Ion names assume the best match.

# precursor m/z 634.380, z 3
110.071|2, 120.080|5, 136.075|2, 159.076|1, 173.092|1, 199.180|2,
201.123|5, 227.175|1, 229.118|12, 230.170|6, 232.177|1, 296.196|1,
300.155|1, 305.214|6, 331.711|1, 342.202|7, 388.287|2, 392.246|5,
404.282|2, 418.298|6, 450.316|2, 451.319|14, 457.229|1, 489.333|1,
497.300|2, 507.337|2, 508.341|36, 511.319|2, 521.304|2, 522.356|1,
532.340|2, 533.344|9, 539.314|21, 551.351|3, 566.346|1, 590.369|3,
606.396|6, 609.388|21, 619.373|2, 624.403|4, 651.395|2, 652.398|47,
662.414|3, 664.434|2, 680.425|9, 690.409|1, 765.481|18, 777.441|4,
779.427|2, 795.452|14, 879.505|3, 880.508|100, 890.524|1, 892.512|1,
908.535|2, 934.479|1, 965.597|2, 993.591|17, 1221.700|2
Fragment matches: y1 +K[TMTpro] (451.319), y2 +G (508.341), y3 +T (609.388), y4 +A (680.425), y5 +N[Deamidated] (795.452), y6 +L (908.535), y7++ +L (511.319), b1 +[TMTpro]-S (392.246), b2 +F (539.314), b3 +L (652.398), b4 +L (765.481), b5 +D (880.508), b6 +L (993.591), b8 +LN[Deamidated] (1221.700), y3-H2O++ (296.196), y4-H2O (662.414), y4-H2O++ (331.711), y5-H2O (777.441), y6-H2O (890.524), b2-H2O (521.304), a3 (624.403), a6 (965.597), internal TG (159.076), internal AT (173.092), internal LL-CO (199.180), internal LD-CO (201.123), internal LL (227.175), internal LD (229.118), internal LN[Deamidated]A (300.155), internal LLD (342.202), internal DLLN[Deamidated] (457.229), imm F (120.080), cleaved tag (305.214)
Interpretation: [TMTpro]-SFLLDLLN[Deamidated]ATGK[TMTpro]
Estimated confidence: secure
Modifications: a TMTpro tag on the N-terminus, deamidation on N8 and a TMTpro tag on K12 | Explained intensity: 85% | Backbone bonds with an ion: 11 of 11 | Observed mass: 1900.118 Da | Stretches of unproven order: none

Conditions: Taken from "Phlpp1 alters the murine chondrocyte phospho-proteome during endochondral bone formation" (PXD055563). This one is from Mus musculus. Sample details: material: chondrocytes; extract: total protein (unenriched); fraction: 09. Digestion: trypsin. The mass spectrometer was Orbitrap Fusion Lumos.